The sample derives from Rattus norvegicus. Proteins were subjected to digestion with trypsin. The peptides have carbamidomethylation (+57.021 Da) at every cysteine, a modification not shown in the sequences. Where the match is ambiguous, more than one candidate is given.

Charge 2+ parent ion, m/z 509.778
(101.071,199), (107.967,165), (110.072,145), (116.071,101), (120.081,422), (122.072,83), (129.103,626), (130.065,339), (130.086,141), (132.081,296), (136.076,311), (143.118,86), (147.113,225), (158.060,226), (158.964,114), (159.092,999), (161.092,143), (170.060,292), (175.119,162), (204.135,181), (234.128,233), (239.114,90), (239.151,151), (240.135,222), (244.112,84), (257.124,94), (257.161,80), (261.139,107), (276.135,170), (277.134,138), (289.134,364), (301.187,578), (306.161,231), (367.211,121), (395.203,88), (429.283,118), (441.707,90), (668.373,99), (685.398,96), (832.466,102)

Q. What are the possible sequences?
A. WFQQKPGK (near certain, 99%)

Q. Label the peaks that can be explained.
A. y1 147.113, y2 204.135, y3 301.187, y4 429.283, y6 685.398, y7 832.466, y1-H2O 129.103, y1-NH3 130.086, y6-NH3 668.373, a2 306.161, imm(Q) 101.071, imm(F) 120.081, imm(W) 159.092

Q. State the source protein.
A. RCG64255 (rCG_64255, A6KF54), residues 57 to 64 (shared; other genes: 9).